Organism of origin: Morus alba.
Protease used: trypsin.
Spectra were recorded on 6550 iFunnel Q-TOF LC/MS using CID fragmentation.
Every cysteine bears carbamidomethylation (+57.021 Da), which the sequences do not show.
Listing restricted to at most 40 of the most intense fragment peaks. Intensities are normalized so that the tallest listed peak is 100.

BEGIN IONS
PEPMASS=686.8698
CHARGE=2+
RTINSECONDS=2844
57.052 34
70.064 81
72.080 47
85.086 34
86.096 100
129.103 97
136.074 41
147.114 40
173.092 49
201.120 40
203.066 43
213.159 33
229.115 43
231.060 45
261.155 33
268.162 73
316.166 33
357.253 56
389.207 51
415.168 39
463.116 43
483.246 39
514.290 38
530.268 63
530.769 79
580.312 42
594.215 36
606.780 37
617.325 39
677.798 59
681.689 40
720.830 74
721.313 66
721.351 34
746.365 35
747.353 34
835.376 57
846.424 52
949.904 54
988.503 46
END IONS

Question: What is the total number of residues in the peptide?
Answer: Peptide length = 12 residues.

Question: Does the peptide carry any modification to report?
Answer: Nope.

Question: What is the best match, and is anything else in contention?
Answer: ATLVELEEVNQK
Match probability: 0.99

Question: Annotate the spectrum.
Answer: Imm-V = 72.08 | Imm-L/I = 86.10 | y1-H2O+ = 129.10 | y1+ = 147.11 | b2+ = 173.09 | b3-H2O+ = 268.16 | y3+ = 389.21 | b5+ = 514.29 | y5+ = 617.33 | y6+ = 746.37 | y8+ = 988.50